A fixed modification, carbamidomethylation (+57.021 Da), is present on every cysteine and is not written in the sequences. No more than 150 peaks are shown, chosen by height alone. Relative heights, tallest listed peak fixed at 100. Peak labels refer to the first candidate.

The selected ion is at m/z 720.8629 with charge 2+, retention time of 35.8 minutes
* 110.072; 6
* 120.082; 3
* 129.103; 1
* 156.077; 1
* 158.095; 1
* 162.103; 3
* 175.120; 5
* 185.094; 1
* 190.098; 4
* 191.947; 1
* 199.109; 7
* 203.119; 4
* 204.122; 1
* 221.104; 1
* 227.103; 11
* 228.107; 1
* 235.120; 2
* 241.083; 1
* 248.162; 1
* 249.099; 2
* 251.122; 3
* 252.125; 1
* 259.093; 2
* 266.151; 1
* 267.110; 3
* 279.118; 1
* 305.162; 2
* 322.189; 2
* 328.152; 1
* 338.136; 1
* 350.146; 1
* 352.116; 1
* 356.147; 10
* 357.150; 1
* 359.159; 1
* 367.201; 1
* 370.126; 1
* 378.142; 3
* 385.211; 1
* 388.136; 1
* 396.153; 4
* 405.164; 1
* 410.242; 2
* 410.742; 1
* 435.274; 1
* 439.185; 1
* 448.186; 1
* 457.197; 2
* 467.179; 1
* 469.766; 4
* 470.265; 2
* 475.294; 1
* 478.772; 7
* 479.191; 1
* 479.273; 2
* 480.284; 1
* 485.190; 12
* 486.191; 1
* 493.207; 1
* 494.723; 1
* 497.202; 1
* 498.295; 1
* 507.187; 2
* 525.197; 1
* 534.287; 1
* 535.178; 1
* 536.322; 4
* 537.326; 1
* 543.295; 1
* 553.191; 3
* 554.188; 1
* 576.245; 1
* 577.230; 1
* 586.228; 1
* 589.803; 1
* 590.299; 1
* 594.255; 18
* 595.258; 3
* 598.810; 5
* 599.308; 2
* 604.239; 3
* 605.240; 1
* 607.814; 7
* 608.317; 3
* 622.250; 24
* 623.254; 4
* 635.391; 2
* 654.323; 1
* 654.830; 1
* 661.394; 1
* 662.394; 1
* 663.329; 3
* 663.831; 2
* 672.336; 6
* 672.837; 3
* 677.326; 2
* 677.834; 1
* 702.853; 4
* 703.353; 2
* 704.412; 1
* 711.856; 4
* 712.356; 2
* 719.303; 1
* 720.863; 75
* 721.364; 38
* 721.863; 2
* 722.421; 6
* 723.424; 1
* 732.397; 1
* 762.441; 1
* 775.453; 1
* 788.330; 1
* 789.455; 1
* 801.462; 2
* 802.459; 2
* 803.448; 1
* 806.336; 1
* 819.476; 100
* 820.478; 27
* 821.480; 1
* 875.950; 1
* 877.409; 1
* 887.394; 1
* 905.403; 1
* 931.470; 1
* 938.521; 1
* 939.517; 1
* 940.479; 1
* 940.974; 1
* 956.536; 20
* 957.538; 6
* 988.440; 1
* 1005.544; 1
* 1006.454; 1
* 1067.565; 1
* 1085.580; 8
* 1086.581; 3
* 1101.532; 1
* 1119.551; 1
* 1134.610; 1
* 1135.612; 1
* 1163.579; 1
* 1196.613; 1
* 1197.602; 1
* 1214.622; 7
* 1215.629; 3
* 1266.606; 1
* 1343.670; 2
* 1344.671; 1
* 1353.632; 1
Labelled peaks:
175.120	y1+
322.189	y2+
435.274	y3+
536.322	y4+
635.391	y5+
819.476	y7+
410.242	y7++
956.536	y8+
478.772	y8++
1085.580	y9+
543.295	y9++
1214.622	y10+
607.814	y10++
1343.670	y11+
672.336	y11++
227.103	b2+
356.147	b3+
485.190	b4+
622.250	b5+
806.336	b7+
905.403	b8+
1006.454	b9+
1266.606	b11+
158.095	y1-NH3+
305.162	y2-NH3+
704.412	y6-H2O+
801.462	y7-H2O+
938.521	y8-H2O+
939.517	y8-NH3+
469.766	y8-H2O++
1067.565	y9-H2O+
534.287	y9-H2O++
1196.613	y10-H2O+
598.810	y10-H2O++
663.329	y11-H2O++
338.136	b3-H2O+
467.179	b4-H2O+
604.239	b5-H2O+
788.330	b7-H2O+
887.394	b8-H2O+
988.440	b9-H2O+
494.723	b9-H2O++
1101.532	b10-H2O+
199.109	a2+
328.152	a3+
457.197	a4+
594.255	a5+
877.409	a8+
711.856	parent-H2O++
720.863	parent++
185.094	internal PS
235.120	internal HP
241.083	internal EE-H2O
249.099	internal EH-H2O
259.093	internal EE
267.110	internal EH
370.126	internal EEE-H2O
378.142	internal EEH-H2O
385.211	internal PSVT
388.136	internal EEE
396.153	internal EEH
493.207	internal EEHP
498.295	internal PSVTL
525.197	internal EEEH
110.072	H immonium
120.082	F immonium
228.107	b2+ M+1
357.150	b3+ M+1
410.742	y7++ M+1
470.265	y8-H2O++ M+1
479.273	y8++ M+1
486.191	b4+ M+1
537.326	y4+ M+1
595.258	a5+ M+1
599.308	y10-H2O++ M+1
605.240	b5-H2O+ M+1
608.317	y10++ M+1
623.254	b5+ M+1
663.831	y11-H2O++ M+1
672.837	y11++ M+1
712.356	parent-H2O++ M+1
721.364	parent++ M+1
721.863	parent++ M+2
820.478	y7+ M+1
821.480	y7+ M+2
957.538	y8+ M+1
1086.581	y9+ M+1
1215.629	y10+ M+1
1344.671	y11+ M+1
Peptide call: PEEEHPSVTLFR (almost certain, 99%)
Modifications: none; Molecular formula: C64H97N17O21; Monoisotopic mass: 1439.7045 Da; Explained intensity: 88%; Protein match: Aminoacylase-1 (ACY1, Q03154); Order taken from the database: P6-S7

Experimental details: Material from Homo sapiens was analysed. Tandem mass spectra were obtained by HCD.